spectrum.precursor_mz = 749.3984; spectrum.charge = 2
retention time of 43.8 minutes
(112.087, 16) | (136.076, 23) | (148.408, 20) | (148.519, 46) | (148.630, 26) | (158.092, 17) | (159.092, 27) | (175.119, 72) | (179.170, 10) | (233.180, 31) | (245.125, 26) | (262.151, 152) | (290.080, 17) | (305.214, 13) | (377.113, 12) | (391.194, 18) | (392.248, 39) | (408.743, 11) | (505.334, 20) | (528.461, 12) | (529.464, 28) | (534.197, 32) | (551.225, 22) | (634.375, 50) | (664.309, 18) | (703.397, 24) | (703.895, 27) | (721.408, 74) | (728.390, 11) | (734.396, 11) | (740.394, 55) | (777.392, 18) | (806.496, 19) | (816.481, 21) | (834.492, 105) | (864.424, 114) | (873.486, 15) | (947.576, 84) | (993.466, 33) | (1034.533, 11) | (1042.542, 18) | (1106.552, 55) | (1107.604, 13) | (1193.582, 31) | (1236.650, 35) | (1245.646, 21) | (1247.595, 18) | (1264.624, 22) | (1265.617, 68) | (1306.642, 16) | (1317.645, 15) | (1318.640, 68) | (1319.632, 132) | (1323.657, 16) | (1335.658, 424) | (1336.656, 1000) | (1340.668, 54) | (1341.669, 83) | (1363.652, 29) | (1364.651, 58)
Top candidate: (tmtpro)-SLESLIC(cam)ESR 99%
Elemental formula: C56[13C]7H109N15[15N]2O22S
Explained intensity: 33%
Bonds covered: 9 of 9
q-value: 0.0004
Taxon: Mus musculus
Order not fixed by the main ion series: none
Fragment matches:
* 112.087 = immonium R-NH3
* 158.092 = y1-NH3
* 175.119 = y1
* 245.125 = y2-NH3
* 262.151 = y2
* 305.214 = whole tag
* 377.113 = int(C(cam)ES)
* 391.194 = y3
* 392.248 = b1
* 505.334 = b2
* 534.197 = y4-NH3
* 551.225 = y4
* 634.375 = b3
* 664.309 = y5
* 703.397 = b4-H2O
* 721.408 = b4
* 740.394 = parent-H2O++
* 777.392 = y6
* 806.496 = a5
* 816.481 = b5-H2O
* 834.492 = b5
* 864.424 = y7
* 947.576 = b6
* 993.466 = y8
* 1106.552 = y9
* 1107.604 = b7
* 1236.650 = b8

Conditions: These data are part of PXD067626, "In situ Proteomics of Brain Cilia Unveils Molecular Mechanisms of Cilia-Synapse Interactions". Species of origin: Mus musculus. For digestion, trypsin was used. Fragmentation | HCD.